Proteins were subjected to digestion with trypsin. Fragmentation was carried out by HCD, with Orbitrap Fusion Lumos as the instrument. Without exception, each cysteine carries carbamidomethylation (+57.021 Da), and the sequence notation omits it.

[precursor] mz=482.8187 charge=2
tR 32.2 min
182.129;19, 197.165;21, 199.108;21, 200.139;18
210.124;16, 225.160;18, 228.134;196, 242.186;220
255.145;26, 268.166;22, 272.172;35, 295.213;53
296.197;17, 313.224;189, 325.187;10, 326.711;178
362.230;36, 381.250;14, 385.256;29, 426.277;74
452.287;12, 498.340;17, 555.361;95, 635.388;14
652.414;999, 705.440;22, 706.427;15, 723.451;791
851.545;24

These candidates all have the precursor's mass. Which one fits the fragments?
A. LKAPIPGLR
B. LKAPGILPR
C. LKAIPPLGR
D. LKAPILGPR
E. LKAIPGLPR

The answer is LKAPGILPR, option B.

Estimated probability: 0.99
What each peak is:
ion	m/z
y6	652.41
y7	723.45
b2	242.19
b3	313.22
y6++	326.71
y5	555.36
y8++	426.28
b3-H2O	295.21
y7++	362.23
y2	272.17
y3	385.26
y2-NH3	255.15
y8	851.55
int(PGI)	268.17
b2-NH3	225.16
int(KA)	200.14
b3-NH3	296.20
y4	498.34
y7-NH3	706.43
y6-NH3	635.39
int(PGIL)	381.25